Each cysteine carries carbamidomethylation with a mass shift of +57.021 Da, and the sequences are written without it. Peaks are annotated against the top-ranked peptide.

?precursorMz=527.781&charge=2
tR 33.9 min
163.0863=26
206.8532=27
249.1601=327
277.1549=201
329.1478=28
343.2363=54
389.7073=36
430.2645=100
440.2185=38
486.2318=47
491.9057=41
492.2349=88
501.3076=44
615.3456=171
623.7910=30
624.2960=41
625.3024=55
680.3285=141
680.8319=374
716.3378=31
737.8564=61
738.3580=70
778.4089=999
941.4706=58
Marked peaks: y3 = 343.2363, y4 = 430.2645, y5 = 501.3076, y6 = 615.3456, y7 = 778.4089, y7(2+) = 389.7073, y8 = 941.4706, b2 = 277.1549, b3 = 440.2185, b5 = 625.3024, a2 = 249.1601
Leading candidate: IYYNASPVK
Probability: 0.99
Other contenders: none found
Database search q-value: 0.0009 | From protein: Merozoite surface protein MSA180 (PF3D7_1014100, Q8IJQ4) | Protein's organism: Plasmodium falciparum | Measured neutral mass: 1053.547 Da | Residues the ladder does not order: P7-K9

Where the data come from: Sample from Plasmodium falciparum 3D7. Sample details: material: schizonts (in human erythrocytes); extract: anti-HA immunoprecipitate, SDS-PAGE gel band; fraction: gel band J. For digestion, trypsin was used. Fragmentation: CID; instrument: Orbitrap Fusion Lumos.